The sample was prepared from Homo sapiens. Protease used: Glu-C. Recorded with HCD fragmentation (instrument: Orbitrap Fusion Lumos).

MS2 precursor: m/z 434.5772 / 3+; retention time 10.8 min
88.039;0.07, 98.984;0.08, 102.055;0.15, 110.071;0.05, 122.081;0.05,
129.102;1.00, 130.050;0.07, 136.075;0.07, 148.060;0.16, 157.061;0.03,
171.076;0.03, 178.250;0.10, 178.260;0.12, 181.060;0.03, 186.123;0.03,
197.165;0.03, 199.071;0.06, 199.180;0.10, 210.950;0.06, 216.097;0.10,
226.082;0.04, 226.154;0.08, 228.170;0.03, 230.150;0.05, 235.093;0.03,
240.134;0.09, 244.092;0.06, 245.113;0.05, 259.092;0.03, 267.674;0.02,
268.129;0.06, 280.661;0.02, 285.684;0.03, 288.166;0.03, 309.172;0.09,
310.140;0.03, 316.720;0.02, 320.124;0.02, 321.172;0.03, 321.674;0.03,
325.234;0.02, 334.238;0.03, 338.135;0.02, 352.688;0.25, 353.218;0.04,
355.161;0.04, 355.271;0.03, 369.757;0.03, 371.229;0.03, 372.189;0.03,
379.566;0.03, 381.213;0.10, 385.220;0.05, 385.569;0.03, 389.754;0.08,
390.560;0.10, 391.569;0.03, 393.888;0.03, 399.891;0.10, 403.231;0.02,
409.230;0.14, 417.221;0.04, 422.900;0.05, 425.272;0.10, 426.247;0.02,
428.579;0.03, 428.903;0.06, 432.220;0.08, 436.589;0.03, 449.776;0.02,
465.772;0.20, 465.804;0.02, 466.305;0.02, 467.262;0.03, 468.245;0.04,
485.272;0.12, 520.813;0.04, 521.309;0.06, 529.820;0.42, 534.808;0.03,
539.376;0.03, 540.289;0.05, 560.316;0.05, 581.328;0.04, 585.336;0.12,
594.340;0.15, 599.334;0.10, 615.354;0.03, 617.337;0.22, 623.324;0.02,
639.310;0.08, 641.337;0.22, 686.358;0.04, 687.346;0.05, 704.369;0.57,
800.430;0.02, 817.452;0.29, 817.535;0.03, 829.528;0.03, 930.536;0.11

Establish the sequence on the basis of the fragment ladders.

Neutral precursor mass: 1300.710 Da, from m/z 434.5772 at charge 3+.

y ladder from the C-terminus, baseline water + proton = 19.018:
y1 148.060: +129.042 = E
y3 432.220: +284.160 = possibly Q + R (order not shown)
y4 560.316: +128.096 = K
y5 617.337: +57.021 = G
y6 704.369: +87.032 = S
y7 817.452: +113.083 = L/I
y8 930.536: +113.084 = L/I
From the end of the y ladder to the whole peptide (MH+): 371.18 = an unread stretch

b ions read from the N-terminal end; the starting point is a proton (1.007):
b2 244.092: +243.085 = possibly D + Q, or E + N, or G + W (order not shown)
b3 372.189: +128.097 = K
b4 485.272: +113.083 = L/I

That gives <243.085>KLLSGK<284.160>E; these steps do not settle the rest. Each L may be isoleucine.

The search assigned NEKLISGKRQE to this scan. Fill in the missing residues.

NE weighs 243.086, for the gap of 243.085.
RQ weighs 284.160, for the gap of 284.160.
Whole peptide: calculated 1300.710 Da, measured 1300.710.

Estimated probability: 0.99
Ion assignments:
102.055,Imm-E
130.050,y1-H2O
148.060,y1
186.123,internal GK
216.097,a2
226.082,b2-H2O
244.092,b2
259.092,y2-NH3
280.661,y4^2
309.172,y5^2
352.688,y6^2
353.218,internal EKL-H2O
355.161,b3-NH3
355.271,internal KLI
371.229,internal EKL
372.189,b3
409.230,y7^2
428.903,p-NH3^3
432.220,y3
465.772,y8^2
467.262,b4-H2O
468.245,b4-NH3
485.272,b4
520.813,y9-H2O^2
521.309,y9-NH3^2
529.820,y9^2
560.316,y4
581.328,b5-NH3
585.336,y10-H2O^2
594.340,y10^2
617.337,y5
686.358,y6-H2O
687.346,y6-NH3
704.369,y6
800.430,y7-NH3
817.452,y7
930.536,y8